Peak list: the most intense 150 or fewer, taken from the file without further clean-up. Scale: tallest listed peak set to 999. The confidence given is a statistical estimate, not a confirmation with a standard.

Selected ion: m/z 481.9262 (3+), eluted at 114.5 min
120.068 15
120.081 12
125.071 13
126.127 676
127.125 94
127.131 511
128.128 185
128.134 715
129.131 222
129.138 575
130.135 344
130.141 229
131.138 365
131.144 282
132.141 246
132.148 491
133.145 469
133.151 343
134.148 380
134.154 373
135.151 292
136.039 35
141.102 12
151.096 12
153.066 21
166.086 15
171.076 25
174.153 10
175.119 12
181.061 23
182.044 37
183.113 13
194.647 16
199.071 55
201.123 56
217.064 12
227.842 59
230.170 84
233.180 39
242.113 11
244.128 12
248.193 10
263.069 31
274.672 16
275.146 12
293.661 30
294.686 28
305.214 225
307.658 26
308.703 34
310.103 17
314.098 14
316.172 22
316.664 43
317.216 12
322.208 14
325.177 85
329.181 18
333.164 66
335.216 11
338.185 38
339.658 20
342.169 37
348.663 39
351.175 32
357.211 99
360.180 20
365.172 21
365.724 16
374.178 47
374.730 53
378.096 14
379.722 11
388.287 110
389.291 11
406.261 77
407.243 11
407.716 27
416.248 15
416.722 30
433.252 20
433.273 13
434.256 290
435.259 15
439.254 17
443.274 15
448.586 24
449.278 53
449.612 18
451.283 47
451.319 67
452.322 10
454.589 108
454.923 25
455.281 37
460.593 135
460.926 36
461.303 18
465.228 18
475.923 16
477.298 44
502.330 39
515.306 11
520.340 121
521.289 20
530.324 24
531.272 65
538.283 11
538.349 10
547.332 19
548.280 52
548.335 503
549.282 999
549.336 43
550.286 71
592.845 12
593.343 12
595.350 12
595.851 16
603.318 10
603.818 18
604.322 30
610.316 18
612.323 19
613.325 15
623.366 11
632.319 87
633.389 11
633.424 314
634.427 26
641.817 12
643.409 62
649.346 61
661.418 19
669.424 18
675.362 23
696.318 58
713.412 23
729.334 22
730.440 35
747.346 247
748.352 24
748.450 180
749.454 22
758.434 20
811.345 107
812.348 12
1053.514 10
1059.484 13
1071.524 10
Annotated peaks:
* 549.282 = b2
* 128.134 = reporter
* 126.127 = reporter
* 129.138 = reporter
* 127.131 = reporter
* 132.148 = reporter
* 133.145 = reporter
* 134.148 = reporter
* 134.154 = reporter
* 131.138 = reporter
* 130.135 = reporter
* 133.151 = reporter
* 633.424 = y3
* 135.151 = reporter
* 434.256 = b1
* 131.144 = reporter
* 747.346 = b4-CH4SO
* 132.141 = reporter
* 130.141 = reporter
* 305.214 = tag ion
* 129.131 = reporter
* 128.128 = reporter
* 748.450 = y4
* 460.593 = precursor-CH4SO 3+
* 520.340 = y2
* 811.345 = b4
* 127.125 = reporter
* 632.319 = b3-CH4SO
* 406.261 = a1
* 550.286 = b2 13C
* 451.319 = y1
* 531.272 = b2-H2O
* 696.318 = b3
* 374.730 = y4 2+
* 502.330 = y2-H2O
* 460.926 = precursor-CH4SO 3+ 13C
* 730.440 = y4-H2O
* 308.703 = y3-NH3 2+
* 263.069 = DM[+15.9949] internal
* 634.427 = y3 13C
* 748.352 = b4-CH4SO 13C
* 749.454 = y4 13C
* 521.289 = a2
* 475.923 = precursor-H2O 3+
* 365.724 = y4-H2O 2+
* 435.259 = b1 13C
* 378.096 = DM[+15.9949]D internal
* 183.113 = IS[-18.0106] internal
* 812.348 = b4 13C
* 317.216 = y3 2+
* 452.322 = y1 13C
Best match: [+304.2071]-EDM[+15.9949]DIS[-18.0106]K[+304.2071]
Match confidence: strong, 90%
Mods: a TMTpro tag on the N-terminus, oxidation on M3, dehydration on S6 and a TMTpro tag on K7 | Theoretical neutral mass: 1442.7572 Da | Share of listed intensity explained: 76% | Protein: Nuclear autoantigenic sperm protein (NASP, P49321) | Observed mass: 1442.757 Da

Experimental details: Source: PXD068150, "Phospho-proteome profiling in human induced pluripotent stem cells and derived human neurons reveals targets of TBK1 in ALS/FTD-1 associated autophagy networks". Origin (species): Homo sapiens. The sample: method: TMTpro 18-plex, Orbitrap HCD MS2. Proteolytic enzyme: trypsin. Fragmented by HCD.